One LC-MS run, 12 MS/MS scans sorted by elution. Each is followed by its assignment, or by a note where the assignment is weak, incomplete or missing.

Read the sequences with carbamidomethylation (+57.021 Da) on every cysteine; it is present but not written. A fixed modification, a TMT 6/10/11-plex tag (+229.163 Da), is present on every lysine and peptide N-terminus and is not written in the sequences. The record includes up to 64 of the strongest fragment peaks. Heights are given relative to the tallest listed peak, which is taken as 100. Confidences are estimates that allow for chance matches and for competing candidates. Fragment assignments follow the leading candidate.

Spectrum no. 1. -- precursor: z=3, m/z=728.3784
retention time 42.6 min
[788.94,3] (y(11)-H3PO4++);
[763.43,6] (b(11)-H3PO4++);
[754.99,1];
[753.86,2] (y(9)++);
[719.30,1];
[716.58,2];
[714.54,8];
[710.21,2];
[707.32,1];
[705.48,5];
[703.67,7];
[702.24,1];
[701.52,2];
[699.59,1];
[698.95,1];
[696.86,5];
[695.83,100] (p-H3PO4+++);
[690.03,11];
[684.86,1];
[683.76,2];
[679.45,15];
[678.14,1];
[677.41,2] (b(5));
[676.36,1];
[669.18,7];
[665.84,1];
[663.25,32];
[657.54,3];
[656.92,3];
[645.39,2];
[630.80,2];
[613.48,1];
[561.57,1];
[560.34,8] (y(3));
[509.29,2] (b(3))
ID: HAAPAPSAKS[+79.9663]S[+79.9663]PSK (prob. 0.50) or HAAPAPS[+79.9663]AKSS[+79.9663]PSK (prob. 0.40) or HAAPAPS[+79.9663]AKS[+79.9663]SPSK (prob. 0.05)
From protein: Dihydropyrimidinase-related protein 1 (Crmp1, P97427); Organism: Mus musculus

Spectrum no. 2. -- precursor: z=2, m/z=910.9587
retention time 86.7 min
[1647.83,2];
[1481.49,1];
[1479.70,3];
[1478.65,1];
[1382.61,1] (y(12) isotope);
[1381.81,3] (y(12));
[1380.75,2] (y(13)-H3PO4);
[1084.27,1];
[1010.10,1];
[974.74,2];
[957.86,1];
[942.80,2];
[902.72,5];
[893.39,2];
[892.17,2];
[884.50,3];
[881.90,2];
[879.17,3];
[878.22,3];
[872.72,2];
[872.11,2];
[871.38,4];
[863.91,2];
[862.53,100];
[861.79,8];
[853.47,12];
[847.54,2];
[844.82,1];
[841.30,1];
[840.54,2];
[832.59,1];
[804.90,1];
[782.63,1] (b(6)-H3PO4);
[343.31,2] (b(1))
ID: LPVSSS[+79.9663]TSNLHVDR (prob. 0.25) or LPVS[+79.9663]SSTSNLHVDR (prob. 0.20) or LPVSS[+79.9663]STSNLHVDR (prob. 0.20) or LPVSSST[+79.9663]SNLHVDR (prob. 0.10)

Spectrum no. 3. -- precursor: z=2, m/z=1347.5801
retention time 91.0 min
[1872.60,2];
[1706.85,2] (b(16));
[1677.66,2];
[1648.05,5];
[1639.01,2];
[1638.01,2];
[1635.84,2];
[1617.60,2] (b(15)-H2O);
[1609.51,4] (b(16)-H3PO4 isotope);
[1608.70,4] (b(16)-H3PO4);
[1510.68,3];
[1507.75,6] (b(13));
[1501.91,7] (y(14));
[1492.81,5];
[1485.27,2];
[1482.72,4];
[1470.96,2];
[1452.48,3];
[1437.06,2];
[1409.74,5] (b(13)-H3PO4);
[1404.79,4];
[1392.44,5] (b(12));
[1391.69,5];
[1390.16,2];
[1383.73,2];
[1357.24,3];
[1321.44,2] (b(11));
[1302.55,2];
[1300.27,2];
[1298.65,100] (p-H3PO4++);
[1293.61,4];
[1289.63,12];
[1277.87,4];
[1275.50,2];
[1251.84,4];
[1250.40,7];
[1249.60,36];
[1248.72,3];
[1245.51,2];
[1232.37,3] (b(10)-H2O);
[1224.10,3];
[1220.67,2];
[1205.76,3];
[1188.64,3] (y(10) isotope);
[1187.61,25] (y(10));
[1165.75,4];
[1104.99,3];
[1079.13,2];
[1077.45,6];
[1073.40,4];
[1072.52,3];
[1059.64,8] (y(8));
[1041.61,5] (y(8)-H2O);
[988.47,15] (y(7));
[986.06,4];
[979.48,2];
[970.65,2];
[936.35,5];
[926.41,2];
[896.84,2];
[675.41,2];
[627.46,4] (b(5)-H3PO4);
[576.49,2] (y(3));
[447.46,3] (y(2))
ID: AGEAS[+79.9663]AES[+79.9663]TGAADGAAPEEGEAK (prob. 0.60) or AGEAS[+79.9663]AEST[+79.9663]GAADGAAPEEGEAK (prob. 0.20) or AGEASAES[+79.9663]T[+79.9663]GAADGAAPEEGEAK (prob. 0.10)
From protein: Brain acid soluble protein 1 (Basp1, Q91XV3); Organism: Mus musculus

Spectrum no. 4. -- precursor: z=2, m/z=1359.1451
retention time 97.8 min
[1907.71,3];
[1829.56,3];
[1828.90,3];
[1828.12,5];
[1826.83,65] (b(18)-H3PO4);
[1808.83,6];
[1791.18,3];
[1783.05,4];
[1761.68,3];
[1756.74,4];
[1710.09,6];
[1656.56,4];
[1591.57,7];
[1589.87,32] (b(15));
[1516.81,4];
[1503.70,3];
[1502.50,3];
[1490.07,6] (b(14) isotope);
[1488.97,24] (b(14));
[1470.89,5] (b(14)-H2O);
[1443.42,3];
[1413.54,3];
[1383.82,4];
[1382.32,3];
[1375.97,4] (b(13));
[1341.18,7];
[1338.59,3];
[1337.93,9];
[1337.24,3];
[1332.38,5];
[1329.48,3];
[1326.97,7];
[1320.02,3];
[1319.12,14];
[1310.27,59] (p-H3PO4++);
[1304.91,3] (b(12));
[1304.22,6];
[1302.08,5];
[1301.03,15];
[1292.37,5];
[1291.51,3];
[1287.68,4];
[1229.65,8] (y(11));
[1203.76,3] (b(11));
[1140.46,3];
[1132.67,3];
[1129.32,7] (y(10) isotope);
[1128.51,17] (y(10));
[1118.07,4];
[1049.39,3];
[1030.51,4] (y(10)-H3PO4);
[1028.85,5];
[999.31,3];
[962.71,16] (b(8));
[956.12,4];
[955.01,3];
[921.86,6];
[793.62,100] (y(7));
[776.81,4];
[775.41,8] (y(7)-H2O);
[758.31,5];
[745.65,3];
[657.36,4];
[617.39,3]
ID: SGTSTPTTPGSTAITPGT[+79.9663]PPSYSSR (prob. 0.80)

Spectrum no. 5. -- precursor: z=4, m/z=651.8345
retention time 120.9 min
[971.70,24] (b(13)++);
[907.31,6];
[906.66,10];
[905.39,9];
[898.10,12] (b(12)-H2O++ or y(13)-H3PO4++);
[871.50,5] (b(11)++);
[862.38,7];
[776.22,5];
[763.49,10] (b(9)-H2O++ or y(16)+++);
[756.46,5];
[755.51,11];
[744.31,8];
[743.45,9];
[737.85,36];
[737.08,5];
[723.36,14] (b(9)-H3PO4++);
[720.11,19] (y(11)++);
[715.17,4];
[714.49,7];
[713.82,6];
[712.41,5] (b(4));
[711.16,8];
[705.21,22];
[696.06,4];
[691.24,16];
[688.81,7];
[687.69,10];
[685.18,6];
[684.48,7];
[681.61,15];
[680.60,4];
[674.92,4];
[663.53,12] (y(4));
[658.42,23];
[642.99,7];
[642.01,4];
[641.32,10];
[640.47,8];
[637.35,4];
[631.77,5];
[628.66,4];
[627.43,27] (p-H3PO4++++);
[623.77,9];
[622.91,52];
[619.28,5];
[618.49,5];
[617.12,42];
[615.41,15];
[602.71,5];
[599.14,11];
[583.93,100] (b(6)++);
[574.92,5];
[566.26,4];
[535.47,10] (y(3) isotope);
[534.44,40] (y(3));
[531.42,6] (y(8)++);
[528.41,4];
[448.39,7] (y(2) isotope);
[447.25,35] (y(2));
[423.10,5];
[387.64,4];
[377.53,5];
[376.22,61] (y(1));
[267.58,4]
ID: SLS[+79.9663]DPKPLS[+79.9663]PTAEESAK (prob. 0.55) or S[+79.9663]LSDPKPLS[+79.9663]PTAEESAK (prob. 0.45)
From protein: Protein bassoon (Bsn, O88737); Organism: Mus musculus

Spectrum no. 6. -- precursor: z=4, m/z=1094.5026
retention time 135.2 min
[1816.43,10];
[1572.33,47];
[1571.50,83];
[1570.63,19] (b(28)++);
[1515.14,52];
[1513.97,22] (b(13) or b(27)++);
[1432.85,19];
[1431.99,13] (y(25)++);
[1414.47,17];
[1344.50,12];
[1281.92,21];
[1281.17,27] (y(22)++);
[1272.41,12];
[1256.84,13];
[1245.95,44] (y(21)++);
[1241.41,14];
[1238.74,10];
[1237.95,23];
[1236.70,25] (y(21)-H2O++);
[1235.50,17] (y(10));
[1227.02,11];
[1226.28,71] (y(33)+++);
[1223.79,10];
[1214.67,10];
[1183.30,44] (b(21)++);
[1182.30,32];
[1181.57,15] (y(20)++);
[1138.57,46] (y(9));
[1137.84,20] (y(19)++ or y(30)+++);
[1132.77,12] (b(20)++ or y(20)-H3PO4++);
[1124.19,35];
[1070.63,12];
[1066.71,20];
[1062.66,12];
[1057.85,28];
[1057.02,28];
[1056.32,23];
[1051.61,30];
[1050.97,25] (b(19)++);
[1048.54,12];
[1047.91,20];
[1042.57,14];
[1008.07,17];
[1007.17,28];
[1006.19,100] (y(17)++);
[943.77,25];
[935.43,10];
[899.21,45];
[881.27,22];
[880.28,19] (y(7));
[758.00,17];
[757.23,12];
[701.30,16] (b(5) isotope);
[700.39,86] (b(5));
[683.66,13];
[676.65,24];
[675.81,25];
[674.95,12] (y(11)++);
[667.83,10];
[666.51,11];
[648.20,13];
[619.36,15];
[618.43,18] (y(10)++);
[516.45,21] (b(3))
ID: ASQPSPPAQEAGYSTLAQSYTPDHPSELPEEPSS[+79.9663]PQER (prob. 0.65) or ASQPSPPAQEAGYSTLAQSYTPDHPSELPEEPS[+79.9663]SPQER (prob. 0.20)
From protein: Microtubule-associated protein 2 (Map2, P20357); Organism: Mus musculus

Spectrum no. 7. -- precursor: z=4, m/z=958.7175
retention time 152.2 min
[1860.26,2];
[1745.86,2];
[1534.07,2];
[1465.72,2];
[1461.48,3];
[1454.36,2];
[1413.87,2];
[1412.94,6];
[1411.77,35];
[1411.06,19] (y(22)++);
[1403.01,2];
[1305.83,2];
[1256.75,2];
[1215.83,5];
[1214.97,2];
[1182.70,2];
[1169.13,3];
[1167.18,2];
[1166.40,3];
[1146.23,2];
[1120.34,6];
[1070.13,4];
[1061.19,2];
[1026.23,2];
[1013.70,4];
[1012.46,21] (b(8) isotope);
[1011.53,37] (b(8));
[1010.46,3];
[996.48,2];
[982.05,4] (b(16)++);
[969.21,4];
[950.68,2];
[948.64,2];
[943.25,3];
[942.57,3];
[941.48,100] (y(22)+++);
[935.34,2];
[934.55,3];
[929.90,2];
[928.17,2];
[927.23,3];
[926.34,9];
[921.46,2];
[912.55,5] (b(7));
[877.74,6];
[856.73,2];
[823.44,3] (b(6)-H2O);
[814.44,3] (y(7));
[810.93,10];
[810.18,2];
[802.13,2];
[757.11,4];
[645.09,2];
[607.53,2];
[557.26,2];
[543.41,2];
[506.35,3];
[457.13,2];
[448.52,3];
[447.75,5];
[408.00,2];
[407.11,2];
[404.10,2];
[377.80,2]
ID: SPPDQSAVPNT[+79.9663]PPST[+79.9663]PVKLEEDLPQEPTSR (prob. 0.40) or SPPDQSAVPNT[+79.9663]PPS[+79.9663]TPVKLEEDLPQEPTSR (prob. 0.20) or SPPDQSAVPNT[+79.9663]PPSTPVKLEEDLPQEPTS[+79.9663]R (prob. 0.15) or SPPDQSAVPNT[+79.9663]PPSTPVKLEEDLPQEPT[+79.9663]SR (prob. 0.05)

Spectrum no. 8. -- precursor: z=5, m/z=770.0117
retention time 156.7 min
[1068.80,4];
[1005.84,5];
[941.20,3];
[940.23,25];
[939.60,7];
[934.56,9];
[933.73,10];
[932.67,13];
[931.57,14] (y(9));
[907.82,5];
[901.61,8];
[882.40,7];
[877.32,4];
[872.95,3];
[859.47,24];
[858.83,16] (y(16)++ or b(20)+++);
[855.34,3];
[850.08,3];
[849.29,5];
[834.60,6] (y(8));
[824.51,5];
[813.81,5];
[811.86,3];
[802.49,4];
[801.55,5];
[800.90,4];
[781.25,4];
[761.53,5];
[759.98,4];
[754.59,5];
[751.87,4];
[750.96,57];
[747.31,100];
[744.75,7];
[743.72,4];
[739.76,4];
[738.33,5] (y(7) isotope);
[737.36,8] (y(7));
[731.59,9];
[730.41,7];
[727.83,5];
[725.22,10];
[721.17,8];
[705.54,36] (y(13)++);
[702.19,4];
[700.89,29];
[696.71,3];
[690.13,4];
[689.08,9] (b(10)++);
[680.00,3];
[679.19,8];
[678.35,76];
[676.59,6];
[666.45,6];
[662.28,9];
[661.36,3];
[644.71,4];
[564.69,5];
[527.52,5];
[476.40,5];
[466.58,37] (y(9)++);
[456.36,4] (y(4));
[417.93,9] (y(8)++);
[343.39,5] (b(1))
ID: LPPGKPGVGDVSRPFS[+79.9663]PPIHSSS[+79.9663]PPPIAPLAR (prob. 0.40) or LPPGKPGVGDVSRPFS[+79.9663]PPIHS[+79.9663]SSPPPIAPLAR (prob. 0.15) or LPPGKPGVGDVSRPFS[+79.9663]PPIHSS[+79.9663]SPPPIAPLAR (prob. 0.10) or LPPGKPGVGDVS[+79.9663]RPFSPPIHSSS[+79.9663]PPPIAPLAR (prob. 0.05)

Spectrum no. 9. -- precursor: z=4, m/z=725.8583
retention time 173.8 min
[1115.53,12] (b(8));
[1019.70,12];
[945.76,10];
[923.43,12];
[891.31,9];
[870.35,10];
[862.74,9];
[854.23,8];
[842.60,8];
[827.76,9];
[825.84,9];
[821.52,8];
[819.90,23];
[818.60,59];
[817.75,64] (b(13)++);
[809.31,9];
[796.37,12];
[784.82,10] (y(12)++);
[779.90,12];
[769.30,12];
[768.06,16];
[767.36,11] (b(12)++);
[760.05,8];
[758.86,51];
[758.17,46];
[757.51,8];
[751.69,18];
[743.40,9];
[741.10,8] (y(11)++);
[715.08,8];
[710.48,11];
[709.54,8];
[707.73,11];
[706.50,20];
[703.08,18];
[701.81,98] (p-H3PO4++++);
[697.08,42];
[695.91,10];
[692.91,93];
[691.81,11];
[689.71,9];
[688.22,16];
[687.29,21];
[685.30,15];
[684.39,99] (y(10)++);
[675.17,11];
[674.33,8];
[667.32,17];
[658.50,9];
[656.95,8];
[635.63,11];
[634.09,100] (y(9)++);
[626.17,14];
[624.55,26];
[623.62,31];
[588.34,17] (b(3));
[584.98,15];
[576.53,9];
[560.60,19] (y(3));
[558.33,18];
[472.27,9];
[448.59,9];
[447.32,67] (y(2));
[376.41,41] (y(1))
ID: MQVPTAEEMSSLTPESS[+79.9663]PELAK (prob. 0.70) or MQVPTAEEMSSLTPES[+79.9663]SPELAK (prob. 0.25)
From protein: Serine/threonine-protein kinase BRSK1 (Brsk1, Q5RJI5); Organism: Mus musculus

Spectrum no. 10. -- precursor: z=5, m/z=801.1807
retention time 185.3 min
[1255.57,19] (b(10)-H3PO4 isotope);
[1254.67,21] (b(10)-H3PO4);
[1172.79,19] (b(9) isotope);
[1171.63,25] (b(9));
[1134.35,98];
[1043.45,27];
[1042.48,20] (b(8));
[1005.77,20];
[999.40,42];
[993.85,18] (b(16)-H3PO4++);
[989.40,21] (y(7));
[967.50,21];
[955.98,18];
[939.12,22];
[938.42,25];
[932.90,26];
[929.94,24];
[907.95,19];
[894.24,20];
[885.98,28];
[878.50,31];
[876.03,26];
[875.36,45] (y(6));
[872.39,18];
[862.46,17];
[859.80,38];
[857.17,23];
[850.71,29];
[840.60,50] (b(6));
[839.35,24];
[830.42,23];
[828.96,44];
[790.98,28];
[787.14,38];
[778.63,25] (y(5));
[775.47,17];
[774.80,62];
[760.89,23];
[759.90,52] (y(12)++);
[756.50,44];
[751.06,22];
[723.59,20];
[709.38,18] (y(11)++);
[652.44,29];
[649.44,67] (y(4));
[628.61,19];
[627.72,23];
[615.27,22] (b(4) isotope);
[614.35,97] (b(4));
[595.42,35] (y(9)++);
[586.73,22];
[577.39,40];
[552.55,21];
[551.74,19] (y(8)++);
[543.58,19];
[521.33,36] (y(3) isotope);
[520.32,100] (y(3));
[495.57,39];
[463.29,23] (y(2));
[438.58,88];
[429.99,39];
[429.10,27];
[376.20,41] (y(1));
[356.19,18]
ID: AELAPETTET[+79.9663]PVET[+79.9663]PETVQATDLSLNPEEGSK (prob. 0.55) or AELAPETTET[+79.9663]PVETPET[+79.9663]VQATDLSLNPEEGSK (prob. 0.15) or AELAPETT[+79.9663]ETPVET[+79.9663]PETVQATDLSLNPEEGSK (prob. 0.05) or AELAPETTET[+79.9663]PVETPETVQAT[+79.9663]DLSLNPEEGSK (prob. 0.05)

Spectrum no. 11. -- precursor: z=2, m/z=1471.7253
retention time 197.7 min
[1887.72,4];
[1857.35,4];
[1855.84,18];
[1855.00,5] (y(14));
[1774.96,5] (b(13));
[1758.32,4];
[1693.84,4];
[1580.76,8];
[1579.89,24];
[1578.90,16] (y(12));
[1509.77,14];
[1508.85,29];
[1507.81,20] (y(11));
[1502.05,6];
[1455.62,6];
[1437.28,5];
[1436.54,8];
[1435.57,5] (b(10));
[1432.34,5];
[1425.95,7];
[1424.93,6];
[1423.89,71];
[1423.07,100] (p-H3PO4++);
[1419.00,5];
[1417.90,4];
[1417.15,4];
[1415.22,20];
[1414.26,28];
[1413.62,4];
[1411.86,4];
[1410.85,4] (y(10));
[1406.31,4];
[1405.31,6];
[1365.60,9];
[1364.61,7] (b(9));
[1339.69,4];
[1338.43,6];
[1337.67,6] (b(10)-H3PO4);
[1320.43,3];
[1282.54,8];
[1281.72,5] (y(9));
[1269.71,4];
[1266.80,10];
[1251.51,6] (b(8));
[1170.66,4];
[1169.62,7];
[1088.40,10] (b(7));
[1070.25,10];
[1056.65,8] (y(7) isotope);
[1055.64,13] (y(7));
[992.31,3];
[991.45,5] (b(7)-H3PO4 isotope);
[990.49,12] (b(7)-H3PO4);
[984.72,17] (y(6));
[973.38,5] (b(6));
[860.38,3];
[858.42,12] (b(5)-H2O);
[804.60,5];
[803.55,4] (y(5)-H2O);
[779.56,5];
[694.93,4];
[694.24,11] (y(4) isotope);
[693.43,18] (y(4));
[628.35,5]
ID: TFCGT[+79.9663]PDYIAPEIIAYQPYGK (prob. 0.90) or T[+79.9663]FCGTPDYIAPEIIAYQPYGK (prob. 0.05)
Modified residues: phosphorylation on T5; Bonds covered: 11 of 20; Order not shown by the fragments: T1-P6, Y16-Q17, P18-K21

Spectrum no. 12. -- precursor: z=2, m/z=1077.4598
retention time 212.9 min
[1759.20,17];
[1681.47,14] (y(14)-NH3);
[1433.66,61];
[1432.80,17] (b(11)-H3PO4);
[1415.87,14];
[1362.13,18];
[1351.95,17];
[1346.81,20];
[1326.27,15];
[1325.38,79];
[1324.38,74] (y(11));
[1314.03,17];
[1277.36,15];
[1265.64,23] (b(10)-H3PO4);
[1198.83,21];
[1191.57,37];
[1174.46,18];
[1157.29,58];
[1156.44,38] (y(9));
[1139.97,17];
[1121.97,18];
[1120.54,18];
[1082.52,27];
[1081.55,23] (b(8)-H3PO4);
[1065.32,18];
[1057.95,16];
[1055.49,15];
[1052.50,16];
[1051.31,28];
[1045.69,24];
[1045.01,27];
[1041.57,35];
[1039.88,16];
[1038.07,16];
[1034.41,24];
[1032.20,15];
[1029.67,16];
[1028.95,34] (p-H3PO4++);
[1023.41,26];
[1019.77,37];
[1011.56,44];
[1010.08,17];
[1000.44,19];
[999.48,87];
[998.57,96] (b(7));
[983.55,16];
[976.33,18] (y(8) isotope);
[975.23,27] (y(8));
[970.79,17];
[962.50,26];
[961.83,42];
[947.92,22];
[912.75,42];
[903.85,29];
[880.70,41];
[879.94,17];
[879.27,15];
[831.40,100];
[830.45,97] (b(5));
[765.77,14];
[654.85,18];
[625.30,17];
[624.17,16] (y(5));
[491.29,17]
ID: ILDQMPAT[+79.9663]PSS[+79.9663]PMYVD (prob. 0.45) or ILDQMPATPS[+79.9663]S[+79.9663]PMYVD (prob. 0.40)
From protein: Dual specificity mitogen-activated protein kinase kinase 4 (Map2k4, P47809); Organism: Mus musculus

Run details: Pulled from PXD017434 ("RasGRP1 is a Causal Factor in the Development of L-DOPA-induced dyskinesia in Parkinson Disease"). This one is from Mus musculus. Experimental condition: material: striatum; treatment: L-DOPA; extract: phosphopeptide enrichment (Fe-NTA). Enzymatic digestion was performed using trypsin. Peptides were fragmented with CID and the spectra were recorded on Orbitrap Fusion. Low-resolution MS/MS; allow 0.5 m/z on fragment masses.